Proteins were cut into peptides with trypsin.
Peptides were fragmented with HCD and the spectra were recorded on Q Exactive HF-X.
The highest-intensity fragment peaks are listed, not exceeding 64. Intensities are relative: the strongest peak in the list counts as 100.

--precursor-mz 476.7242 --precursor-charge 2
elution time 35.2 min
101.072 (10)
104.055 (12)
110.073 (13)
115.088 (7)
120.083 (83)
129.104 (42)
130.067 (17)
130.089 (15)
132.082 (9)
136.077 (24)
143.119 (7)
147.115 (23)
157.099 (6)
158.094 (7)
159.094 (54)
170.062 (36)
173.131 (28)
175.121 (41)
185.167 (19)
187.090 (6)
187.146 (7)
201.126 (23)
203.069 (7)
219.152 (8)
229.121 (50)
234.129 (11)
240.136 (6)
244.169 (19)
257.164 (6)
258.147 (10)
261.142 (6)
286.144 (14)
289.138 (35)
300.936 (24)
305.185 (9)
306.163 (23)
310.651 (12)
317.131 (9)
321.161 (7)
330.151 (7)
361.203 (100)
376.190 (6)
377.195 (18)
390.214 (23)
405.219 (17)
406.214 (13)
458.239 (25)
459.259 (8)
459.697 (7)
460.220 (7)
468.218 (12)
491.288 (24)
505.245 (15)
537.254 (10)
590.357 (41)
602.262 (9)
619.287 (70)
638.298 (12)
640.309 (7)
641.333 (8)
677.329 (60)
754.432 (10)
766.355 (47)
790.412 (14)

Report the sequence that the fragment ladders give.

Taking the precursor at m/z 476.7242 with its charge of 2+, we get a neutral mass of 951.434 Da.

In the y series, reading runs from the C-terminus and begins at water plus a proton (19.018):
y1 175.121: +156.103 = R
y3 390.214: +215.093 = a gap (could be N + T, or Q + S, in either order)
y4 505.245: +115.031 = D
y5 619.287: +114.042 = N
y6 766.355: +147.068 = F
Step from the final y ion to the whole peptide (MH+): 186.09 = W

From these steps alone: WFND<215.093>R.

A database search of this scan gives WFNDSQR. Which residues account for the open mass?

SQ weighs 215.091, for the gap of 215.093.
Its calculated mass is 951.420 Da, and the precursor gives 951.434.

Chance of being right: 0.99
What each peak is:
ion	m/z
imm Q	101.07
imm F	120.08
y1-NH3	158.09
imm W	159.09
y1	175.12
a2	306.16
y3	390.21
y4	505.25
y5-NH3	602.26
y5	619.29
y6	766.36